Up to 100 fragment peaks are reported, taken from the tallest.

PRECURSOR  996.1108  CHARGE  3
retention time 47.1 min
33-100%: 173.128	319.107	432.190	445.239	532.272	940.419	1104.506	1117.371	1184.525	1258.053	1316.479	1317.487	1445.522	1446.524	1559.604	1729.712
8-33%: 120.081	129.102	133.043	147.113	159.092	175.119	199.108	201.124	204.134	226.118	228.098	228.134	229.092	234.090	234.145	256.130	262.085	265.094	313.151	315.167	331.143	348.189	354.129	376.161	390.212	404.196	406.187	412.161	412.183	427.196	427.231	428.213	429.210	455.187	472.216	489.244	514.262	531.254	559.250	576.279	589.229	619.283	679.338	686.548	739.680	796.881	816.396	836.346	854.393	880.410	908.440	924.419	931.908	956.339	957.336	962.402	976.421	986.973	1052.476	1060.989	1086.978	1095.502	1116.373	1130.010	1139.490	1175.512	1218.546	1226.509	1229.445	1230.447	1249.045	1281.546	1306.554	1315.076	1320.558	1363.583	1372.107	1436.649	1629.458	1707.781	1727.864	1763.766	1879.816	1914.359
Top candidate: (carb)-SLNNFC(cam)SQIGDDRPISYC(cam)HFSPNSK - 99%
Elemental formula: C126H188N38O43S2; Calculated mass: 2985.3134 Da; Mass error: -0.9 ppm; Bonds covered: 20 of 24; From protein: U4/U6 small nuclear ribonucleoprotein Prp4 (PRPF4, O43172); Neutral mass: 2985.311 Da
Peak assignments: 120.081 = immonium F; 129.102 = y1-H2O; 133.043 = immonium C(cam); 147.113 = y1; 173.128 = int IS-CO; 201.124 = int IS; 226.118 = b2-H2O; 228.134 = int LN; 229.092 = int NN; 234.145 = y2; 348.189 = y3; 376.161 = int NNF; 427.231 = y4-H2O; 428.213 = y4-NH3; 445.239 = y4; 455.187 = b4-NH3; 472.216 = b4; 489.244 = int LNNF; 514.262 = y5-H2O; 532.272 = y5; 619.283 = b5; 679.338 = y6; 796.881 = y13²⁺; 816.396 = y7; 854.393 = y14²⁺; 924.419 = b16²⁺; 931.908 = y16-NH3²⁺; 940.419 = y16²⁺; 976.421 = y8; 1052.476 = y18-NH3²⁺; 1060.989 = y18²⁺; 1095.502 = y19-H2O²⁺; 1104.506 = y19²⁺; 1139.490 = y9; 1175.512 = y20-H2O²⁺; 1184.525 = y20²⁺; 1226.509 = y10; 1249.045 = y21-H2O²⁺; 1258.053 = y21²⁺; 1306.554 = y22-NH3²⁺; 1315.076 = y22²⁺; 1363.583 = y23-NH3²⁺; 1372.107 = y23²⁺; 1436.649 = y12; 1707.781 = y14; 1879.816 = y16

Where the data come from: Sample from Homo sapiens. Sample details: clinical group: histologically normal; time: fetal; material: testis; extract: basic reversed-phase peptide fractionation; method: basic reversed-phase fractionation, LTQ Orbitrap Elite; fraction: 09. Cleaved with trypsin. The fragmentation method was HCD.